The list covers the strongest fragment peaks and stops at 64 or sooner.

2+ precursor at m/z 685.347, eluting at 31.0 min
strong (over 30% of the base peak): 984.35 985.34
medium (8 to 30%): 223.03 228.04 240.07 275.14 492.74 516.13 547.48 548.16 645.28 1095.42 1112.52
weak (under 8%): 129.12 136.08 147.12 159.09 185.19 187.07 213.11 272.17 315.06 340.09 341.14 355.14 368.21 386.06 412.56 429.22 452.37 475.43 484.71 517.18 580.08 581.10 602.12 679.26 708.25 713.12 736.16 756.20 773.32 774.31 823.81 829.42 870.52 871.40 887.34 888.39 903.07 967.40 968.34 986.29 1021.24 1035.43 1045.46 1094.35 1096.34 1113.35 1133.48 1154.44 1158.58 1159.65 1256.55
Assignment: ASVQPNQEPFPR (99%)
Modified residues: none; Formula: C60H92N18O19; Share of listed intensity explained: 66%; Bond coverage: 8 of 11; Organism: Xenopus laevis; Neutral mass: 1368.679 Da; Order not fixed by the main ion series: A1-S2, P9-F10, P11-R12
Peak identities:
- y8, 984.35
- y8 M+1, 985.34
- y4, 516.13
- b3-H2O, 240.07
- y8²⁺, 492.74
- y9-H2O²⁺ or y9-NH3²⁺, 548.16
- y9-NH3, 1095.42
- y5, 645.28
- y9, 1112.52
- b2, 159.09
- y7, 887.34
- y4 M+1, 517.18
- y2, 272.17
- y9 M+1, 1113.35
- y9-NH3 M+1, 1096.34
- y8-NH3, 967.40
- y6, 773.32
- b4, 386.06
- y7 M+1, 888.39
- b6-NH3, 580.08
- b4-H2O, 368.21
- y8-NH3 M+1, 968.34
- y6 M+1, 774.31
- b7-NH3, 708.25

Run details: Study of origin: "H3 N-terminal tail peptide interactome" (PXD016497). Derived from Xenopus laevis. Recorded for this sample: material: egg extract; extract: biotinylated H3.3 N-terminal tail peptide pull-down, streptavidin beads. Digestion enzyme: trypsin. Precursors were fragmented using HCD; instrument: Orbitrap Fusion. Fragment m/z values are accurate only to about 0.5.